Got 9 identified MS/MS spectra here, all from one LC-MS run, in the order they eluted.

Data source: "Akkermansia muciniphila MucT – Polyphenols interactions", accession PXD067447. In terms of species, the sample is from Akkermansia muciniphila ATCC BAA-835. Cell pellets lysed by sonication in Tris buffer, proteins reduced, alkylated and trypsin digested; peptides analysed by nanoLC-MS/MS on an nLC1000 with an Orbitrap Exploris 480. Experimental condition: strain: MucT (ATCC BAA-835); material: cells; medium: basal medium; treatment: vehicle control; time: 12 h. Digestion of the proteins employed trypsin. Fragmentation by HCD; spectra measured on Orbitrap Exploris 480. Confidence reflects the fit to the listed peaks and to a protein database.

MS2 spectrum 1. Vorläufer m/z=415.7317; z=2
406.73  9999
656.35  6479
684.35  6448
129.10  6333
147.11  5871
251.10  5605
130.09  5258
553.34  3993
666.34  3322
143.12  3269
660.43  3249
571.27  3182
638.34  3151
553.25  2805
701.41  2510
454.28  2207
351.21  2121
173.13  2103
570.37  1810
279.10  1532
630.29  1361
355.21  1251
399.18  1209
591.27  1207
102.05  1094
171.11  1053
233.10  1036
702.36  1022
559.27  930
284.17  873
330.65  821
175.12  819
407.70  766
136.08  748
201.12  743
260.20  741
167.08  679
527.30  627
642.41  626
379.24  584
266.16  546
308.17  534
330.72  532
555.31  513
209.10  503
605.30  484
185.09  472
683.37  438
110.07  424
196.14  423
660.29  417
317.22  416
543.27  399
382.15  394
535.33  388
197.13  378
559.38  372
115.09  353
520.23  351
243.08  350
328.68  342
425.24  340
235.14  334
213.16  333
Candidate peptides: {"EMRPGLK": "99%"}
Precursor mass error: +1.0 ppm | Bonds covered: 5 of 6 | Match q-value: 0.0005 | Organism: Akkermansia muciniphila
Ion assignments:
* 406.73 = precursor-H2O++
* 656.35 = a6
* 684.35 = b6
* 129.10 = y1-H2O
* 147.11 = y1
* 130.09 = y1-NH3
* 553.34 = y5-NH3
* 666.34 = b6-H2O
* 143.12 = int(GL-CO)
* 571.27 = b5
* 553.25 = b5-H2O
* 701.41 = y6
* 351.21 = y6++
* 570.37 = y5
* 399.18 = b3-H2O
* 102.05 = a1
* 171.11 = int(GL)
* 233.10 = a2
* 260.20 = y2
* 317.22 = y3
* 243.08 = b2-H2O

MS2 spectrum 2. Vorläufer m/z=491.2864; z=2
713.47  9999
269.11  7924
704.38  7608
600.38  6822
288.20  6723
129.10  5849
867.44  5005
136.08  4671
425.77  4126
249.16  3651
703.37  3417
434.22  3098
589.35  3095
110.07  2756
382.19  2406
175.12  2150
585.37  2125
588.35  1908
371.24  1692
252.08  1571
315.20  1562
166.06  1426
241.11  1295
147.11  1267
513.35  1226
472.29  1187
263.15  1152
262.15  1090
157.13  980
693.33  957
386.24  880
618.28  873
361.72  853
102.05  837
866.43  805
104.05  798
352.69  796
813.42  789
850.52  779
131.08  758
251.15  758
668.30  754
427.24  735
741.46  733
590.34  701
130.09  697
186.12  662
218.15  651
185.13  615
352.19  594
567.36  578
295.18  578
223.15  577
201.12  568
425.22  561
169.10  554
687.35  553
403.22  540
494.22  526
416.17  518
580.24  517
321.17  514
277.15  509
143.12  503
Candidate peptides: {"MHISPLRK": "99%"}
Precursor mass error: -0.7 ppm | Bonds covered: 5 of 7 | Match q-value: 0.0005 | Organism: Akkermansia muciniphila
Ion assignments:
* 713.47 = y6
* 269.11 = b2
* 600.38 = y5
* 129.10 = y1-H2O
* 425.77 = y7++
* 110.07 = imm(H)
* 382.19 = b3
* 241.11 = a2
* 147.11 = y1
* 513.35 = y4
* 104.05 = imm(M)
* 850.52 = y7
* 130.09 = y1-NH3

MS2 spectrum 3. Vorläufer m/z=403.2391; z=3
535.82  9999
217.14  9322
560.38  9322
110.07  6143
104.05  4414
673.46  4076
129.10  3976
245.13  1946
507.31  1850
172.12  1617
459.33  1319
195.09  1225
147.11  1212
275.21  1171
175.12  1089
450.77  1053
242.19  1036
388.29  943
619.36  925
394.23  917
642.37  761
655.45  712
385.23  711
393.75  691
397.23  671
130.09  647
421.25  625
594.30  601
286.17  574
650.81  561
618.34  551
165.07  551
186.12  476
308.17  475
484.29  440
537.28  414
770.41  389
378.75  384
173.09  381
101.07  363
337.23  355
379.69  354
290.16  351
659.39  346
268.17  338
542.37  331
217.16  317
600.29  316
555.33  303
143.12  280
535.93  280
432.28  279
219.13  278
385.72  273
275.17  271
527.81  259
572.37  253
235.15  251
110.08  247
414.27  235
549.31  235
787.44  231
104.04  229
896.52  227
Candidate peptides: {"HGLIQSAVARR": "99%"}
Precursor mass error: +0.8 ppm | Bonds covered: 7 of 10 | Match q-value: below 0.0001 | Organism: Akkermansia muciniphila
Ion assignments:
* 535.82 = y10++
* 110.07 = imm(H)
* 507.31 = y9++
* 195.09 = b2
* 175.12 = y1
* 450.77 = y8++
* 394.23 = y7++
* 642.37 = y6-NH3
* 385.23 = y3-NH3
* 397.23 = precursor-H2O+++
* 421.25 = b4
* 618.34 = b6-H2O
* 308.17 = b3
* 484.29 = y4-NH3
* 770.41 = y7-NH3
* 101.07 = imm(Q)
* 290.16 = b3-H2O
* 659.39 = y6
* 555.33 = y5-NH3
* 385.72 = y7-NH3++
* 572.37 = y5
* 549.31 = b5
* 787.44 = y7
Further peaks fit a co-eluting peptide: MLTALKK (2+, m/z 402.75): y1 147.11, b2 245.13, y2 275.21, y3 388.29, y4 459.33, y5 560.38, y6 673.46

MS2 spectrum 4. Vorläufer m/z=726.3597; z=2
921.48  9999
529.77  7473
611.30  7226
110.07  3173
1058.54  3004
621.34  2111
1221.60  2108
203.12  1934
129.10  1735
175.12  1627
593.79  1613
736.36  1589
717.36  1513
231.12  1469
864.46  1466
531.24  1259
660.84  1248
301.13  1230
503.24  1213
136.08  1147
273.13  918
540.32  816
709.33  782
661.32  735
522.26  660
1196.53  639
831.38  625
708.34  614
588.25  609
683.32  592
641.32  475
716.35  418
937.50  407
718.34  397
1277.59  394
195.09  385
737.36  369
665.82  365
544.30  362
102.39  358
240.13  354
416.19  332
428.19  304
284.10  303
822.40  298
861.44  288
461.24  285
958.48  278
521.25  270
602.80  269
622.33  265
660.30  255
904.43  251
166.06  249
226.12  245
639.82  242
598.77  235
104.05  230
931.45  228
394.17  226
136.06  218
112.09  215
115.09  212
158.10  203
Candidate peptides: {"MVYHGKDVFAER": "99%"}
Precursor mass error: +1.5 ppm | Bonds covered: 9 of 11 | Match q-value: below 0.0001 | Organism: Akkermansia muciniphila
Ion assignments:
* 921.48 = y8
* 529.77 = y9++
* 611.30 = y10++
* 110.07 = imm(H)
* 1058.54 = y9
* 621.34 = y5
* 1221.60 = y10
* 203.12 = a2
* 175.12 = y1
* 736.36 = y6
* 717.36 = precursor-H2O++
* 231.12 = b2
* 864.46 = y7
* 531.24 = b4
* 660.84 = y11++
* 301.13 = int(YH)
* 503.24 = a4
* 136.08 = imm(Y)
* 273.13 = int(YH-CO)
* 522.26 = y4
* 831.38 = b7
* 588.25 = b5
* 716.35 = b6
* 1277.59 = b11
* 195.09 = int(HG)
* 461.24 = y8++
* 521.25 = y9-NH3++
* 602.80 = y10-NH3++
* 104.05 = imm(M)
* 112.09 = imm(R-NH3)

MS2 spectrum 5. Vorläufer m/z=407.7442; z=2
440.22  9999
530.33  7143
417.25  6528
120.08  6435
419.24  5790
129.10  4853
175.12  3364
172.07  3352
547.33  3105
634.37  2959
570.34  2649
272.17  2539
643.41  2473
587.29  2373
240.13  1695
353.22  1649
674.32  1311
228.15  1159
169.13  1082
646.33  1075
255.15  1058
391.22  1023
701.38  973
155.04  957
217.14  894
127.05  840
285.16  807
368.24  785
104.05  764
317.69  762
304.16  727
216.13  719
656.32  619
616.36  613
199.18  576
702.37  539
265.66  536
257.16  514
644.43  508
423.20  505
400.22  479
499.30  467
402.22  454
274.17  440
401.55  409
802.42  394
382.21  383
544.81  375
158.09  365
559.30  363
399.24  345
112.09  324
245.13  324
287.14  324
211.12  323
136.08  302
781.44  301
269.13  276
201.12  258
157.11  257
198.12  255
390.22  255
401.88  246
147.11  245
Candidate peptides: {"GNIILER": "99%"}
Precursor mass error: +3.7 ppm | Bonds covered: 5 of 6 | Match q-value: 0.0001 | Organism: Akkermansia muciniphila
Ion assignments:
* 530.33 = y4
* 417.25 = y3
* 175.12 = y1
* 172.07 = b2
* 643.41 = y5
* 155.04 = b2-NH3
* 285.16 = b3
* 304.16 = y2
* 257.16 = a3
* 400.22 = y3-NH3
* 158.09 = y1-NH3
* 399.24 = y3-H2O
* 112.09 = imm(R-NH3)
* 287.14 = y2-NH3
* 157.11 = y1-H2O
Further peaks fit a co-eluting peptide: RAPDFSKFPR (3+, m/z 407.56): b2 228.15, y2 272.17, y3 419.24, b4 440.22, y4 547.33, b5 587.29, y5 634.37, b6 674.32, y6 781.44, b7 802.42

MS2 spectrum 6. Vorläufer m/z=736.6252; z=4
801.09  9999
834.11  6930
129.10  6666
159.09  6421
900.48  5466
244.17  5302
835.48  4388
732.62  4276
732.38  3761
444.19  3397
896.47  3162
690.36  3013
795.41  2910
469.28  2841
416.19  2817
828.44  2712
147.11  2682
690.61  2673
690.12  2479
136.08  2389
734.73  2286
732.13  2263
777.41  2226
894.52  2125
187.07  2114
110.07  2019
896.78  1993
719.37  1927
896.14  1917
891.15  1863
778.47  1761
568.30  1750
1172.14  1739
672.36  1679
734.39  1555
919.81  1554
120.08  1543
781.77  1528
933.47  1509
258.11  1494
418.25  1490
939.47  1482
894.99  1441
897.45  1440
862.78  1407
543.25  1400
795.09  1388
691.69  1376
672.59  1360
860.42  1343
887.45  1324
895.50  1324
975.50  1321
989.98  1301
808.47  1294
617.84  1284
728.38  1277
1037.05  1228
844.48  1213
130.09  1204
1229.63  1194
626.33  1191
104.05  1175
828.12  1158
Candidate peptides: {"ADAWVAEKGSRPMVFFANMGPLRQHK": "90%"}
Precursor mass error: -2.7 ppm | Bonds covered: 11 of 25 | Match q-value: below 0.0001 | Organism: Akkermansia muciniphila
Ion assignments:
* 801.09 = y21+++
* 834.11 = y22+++
* 129.10 = y1-H2O
* 159.09 = imm(W)
* 835.48 = y7
* 732.62 = precursor-NH3++++ isotope
* 732.38 = precursor-NH3++++
* 444.19 = b4
* 416.19 = a4
* 147.11 = y1
* 734.73 = y19+++ isotope
* 732.13 = precursor-H2O++++
* 777.41 = y20+++
* 187.07 = b2
* 110.07 = imm(H)
* 896.14 = y23+++
* 778.47 = y6
* 672.36 = y23++++
* 734.39 = y19+++
* 919.81 = y24+++
* 120.08 = imm(F)
* 258.11 = b3
* 418.25 = y7++
* 543.25 = b5
* 691.69 = y18+++
* 887.45 = b24+++
* 1037.05 = y18++
* 130.09 = y1-NH3
* 104.05 = imm(M)

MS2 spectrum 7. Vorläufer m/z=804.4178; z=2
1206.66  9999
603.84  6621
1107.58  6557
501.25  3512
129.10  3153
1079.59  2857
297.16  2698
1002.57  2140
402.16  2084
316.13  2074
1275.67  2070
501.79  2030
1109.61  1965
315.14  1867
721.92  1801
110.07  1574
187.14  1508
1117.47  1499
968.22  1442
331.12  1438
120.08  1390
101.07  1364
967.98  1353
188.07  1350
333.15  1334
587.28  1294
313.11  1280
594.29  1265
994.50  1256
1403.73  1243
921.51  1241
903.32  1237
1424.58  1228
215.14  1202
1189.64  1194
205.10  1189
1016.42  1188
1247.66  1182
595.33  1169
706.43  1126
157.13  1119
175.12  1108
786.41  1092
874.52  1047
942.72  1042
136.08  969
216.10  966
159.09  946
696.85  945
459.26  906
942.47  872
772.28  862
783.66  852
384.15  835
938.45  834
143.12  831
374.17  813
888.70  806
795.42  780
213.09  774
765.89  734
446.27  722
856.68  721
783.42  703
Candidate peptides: {"ADSGAPPLRELPAQW": "90%"}
Precursor mass error: +6.6 ppm | Bonds covered: 7 of 14 | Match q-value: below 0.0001 | Organism: Akkermansia muciniphila
Ion assignments:
* 1206.66 = y10
* 603.84 = y10++
* 1107.58 = b11
* 501.25 = y4
* 1079.59 = a11
* 297.16 = int(PAQ)
* 402.16 = b5
* 316.13 = y2-NH3
* 1275.67 = b13
* 1109.61 = y9
* 315.14 = y2-H2O
* 331.12 = b4
* 101.07 = imm(Q)
* 333.15 = y2
* 313.11 = b4-H2O
* 994.50 = b10
* 1403.73 = b14
* 1189.64 = y10-NH3
* 205.10 = y1
* 595.33 = y10-NH3++
* 706.43 = int(PPLREL)
* 216.10 = int(SGA)
* 159.09 = imm(W)
* 384.15 = b5-H2O
* 374.17 = a5

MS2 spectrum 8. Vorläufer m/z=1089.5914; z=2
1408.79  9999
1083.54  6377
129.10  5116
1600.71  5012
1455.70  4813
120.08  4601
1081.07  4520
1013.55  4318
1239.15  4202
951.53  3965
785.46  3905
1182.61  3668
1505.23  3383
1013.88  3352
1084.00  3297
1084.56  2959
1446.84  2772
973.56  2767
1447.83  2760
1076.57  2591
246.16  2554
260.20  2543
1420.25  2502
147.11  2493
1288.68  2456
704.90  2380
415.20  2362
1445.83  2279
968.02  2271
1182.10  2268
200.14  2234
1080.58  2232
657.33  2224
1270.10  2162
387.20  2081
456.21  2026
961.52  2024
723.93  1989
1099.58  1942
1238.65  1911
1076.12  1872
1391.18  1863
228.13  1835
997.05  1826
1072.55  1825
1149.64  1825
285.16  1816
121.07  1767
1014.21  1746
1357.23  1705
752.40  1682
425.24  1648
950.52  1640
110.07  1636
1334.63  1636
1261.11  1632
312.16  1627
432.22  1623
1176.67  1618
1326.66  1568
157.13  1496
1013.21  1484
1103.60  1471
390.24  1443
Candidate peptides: {"ADGMLDKASILLGLGKYADAR": "90%"}
Precursor mass error: +7.7 ppm | Bonds covered: 4 of 20 | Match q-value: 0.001 | Organism: Akkermansia muciniphila
Ion assignments:
* 1081.07 = precursor-NH3++
* 1447.83 = y14
* 246.16 = y2
* 415.20 = y4-NH3
* 1080.58 = precursor-H2O++
* 432.22 = y4
* 1176.67 = y11

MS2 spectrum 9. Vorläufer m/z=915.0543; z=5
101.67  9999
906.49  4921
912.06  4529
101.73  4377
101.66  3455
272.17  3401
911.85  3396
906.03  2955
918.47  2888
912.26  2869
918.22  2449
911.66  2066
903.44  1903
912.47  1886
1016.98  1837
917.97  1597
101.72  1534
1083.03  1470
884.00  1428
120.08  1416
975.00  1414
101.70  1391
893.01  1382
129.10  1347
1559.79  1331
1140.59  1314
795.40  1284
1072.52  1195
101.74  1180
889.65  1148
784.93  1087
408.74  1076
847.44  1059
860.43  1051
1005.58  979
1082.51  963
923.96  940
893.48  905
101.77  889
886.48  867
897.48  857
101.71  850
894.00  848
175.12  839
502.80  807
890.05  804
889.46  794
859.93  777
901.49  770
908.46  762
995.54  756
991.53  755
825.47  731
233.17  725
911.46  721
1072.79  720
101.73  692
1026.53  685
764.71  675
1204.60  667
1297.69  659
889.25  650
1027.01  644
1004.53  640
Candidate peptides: {"ERPEYLDHMERQIILGAIDKMWQEHLYNMDSLREGVR": "90%"}
Precursor mass error: +0.9 ppm | Bonds covered: 11 of 36 | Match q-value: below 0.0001 | Organism: Akkermansia muciniphila
Ion assignments:
* 912.06 = precursor-NH3^5 2nd isotope
* 911.85 = precursor-NH3^5 isotope
* 912.26 = precursor-NH3^5 3rd isotope
* 911.66 = precursor-NH3^5
* 903.44 = b7
* 1016.98 = y16++
* 1140.59 = b19++
* 795.40 = y13++
* 408.74 = y7++
* 860.43 = y14++ isotope
* 1082.51 = y17++
* 923.96 = y15++
* 175.12 = y1
* 859.93 = y14++
* 911.46 = precursor-H2O^5
* 1026.53 = b17++
* 764.71 = y18+++
* 1204.60 = b20++
* 889.25 = y36^5